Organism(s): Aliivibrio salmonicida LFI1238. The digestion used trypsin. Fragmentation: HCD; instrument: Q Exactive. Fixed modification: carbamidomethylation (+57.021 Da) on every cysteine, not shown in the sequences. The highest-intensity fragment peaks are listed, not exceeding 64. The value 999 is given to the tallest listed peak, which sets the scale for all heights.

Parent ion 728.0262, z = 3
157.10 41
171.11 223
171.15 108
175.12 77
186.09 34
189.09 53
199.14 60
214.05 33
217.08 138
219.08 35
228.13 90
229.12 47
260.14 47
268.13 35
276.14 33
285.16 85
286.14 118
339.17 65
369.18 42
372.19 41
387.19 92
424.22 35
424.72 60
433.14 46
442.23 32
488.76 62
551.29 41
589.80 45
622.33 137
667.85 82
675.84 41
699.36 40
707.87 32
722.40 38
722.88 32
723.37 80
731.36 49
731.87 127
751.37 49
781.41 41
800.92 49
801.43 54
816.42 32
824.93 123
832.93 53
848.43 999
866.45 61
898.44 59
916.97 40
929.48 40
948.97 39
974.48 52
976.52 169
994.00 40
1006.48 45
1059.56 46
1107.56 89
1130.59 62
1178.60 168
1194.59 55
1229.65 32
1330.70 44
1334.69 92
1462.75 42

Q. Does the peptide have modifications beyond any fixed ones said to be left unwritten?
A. Yes, the peptide carries oxidation on M5.

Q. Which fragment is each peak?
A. 175.12 y1 +R; 551.29 y4 +TQF; 622.33 y5 +A; 751.37 y6 +E; 848.43 y7 +P; 424.72 y7++; 976.52 y8 +K; 488.76 y8++; 1107.56 y9 +M; 1178.60 y10 +A; 589.80 y10++; 1334.69 y12 +GV; 667.85 y12++; 1462.75 y13 +Q; 731.87 y13++; 781.41 y14++ +V; 824.93 y15++ +S; 898.44 y16++ +M(ox); 948.97 y17++ +T; 1006.48 y18++ +D; 171.11 b2 +GL; 286.14 b3 +D; 387.19 b4 +T; 722.88 y13-H2O++; 723.37 y13-NH3++; 816.42 y15-NH3++; 866.45 y16-CH4SO++; 916.97 y17-CH4SO++; 974.48 y18-CH4SO++; 268.13 b3-H2O; 369.18 b4-H2O; 157.10 internal-GV; 186.09 internal-QG; 189.09 internal-DT-CO; 217.08 internal-DT; 228.13 internal-VQ; 229.12 internal-LD; 260.14 internal-MK; 285.16 internal-VQG; 372.19 internal-SVQG

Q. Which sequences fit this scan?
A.
#1 GLDTM(ox)SVQGVAMKPEATQFR 99%

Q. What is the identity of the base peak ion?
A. The peak at m/z 848.43 is assigned to y7, which represents the last 7 residues (PEATQFR), charge 1+.

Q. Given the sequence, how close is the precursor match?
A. The calculated m/z is 728.0259, so the error is +0.4 ppm.